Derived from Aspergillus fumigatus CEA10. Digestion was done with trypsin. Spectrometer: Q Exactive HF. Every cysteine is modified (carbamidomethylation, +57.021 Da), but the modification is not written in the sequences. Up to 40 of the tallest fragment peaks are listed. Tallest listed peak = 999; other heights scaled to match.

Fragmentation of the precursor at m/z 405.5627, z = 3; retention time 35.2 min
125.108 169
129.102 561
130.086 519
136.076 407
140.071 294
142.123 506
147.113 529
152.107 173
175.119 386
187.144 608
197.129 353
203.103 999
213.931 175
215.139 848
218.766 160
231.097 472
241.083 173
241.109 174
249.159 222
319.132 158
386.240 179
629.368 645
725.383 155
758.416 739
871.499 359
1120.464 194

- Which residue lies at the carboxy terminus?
  The residue is lysine (K).

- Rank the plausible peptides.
  LTELESRPAAK
Confidence: 99%

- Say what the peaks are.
  147.11: y1
386.24: y4
629.37: y6
758.42: y7
871.50: y8
215.14: b2
129.10: y1-H2O
130.09: y1-NH3
197.13: b2-H2O
187.14: a2
203.10: int TE-CO
231.10: int TE

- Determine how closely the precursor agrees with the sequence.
  theoretical_mz=405.5628; error=-0.3 ppm.

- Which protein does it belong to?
  Acetyl-CoA carboxylase (CUT6, A0A9P8NP38), residues 1004 to 1014.

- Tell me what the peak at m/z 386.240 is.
  The ion at m/z 386.240 is y4, corresponding to the last 4 residues (PAAK), charge 1+.

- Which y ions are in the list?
  y1, y4, y6, y7 and y8.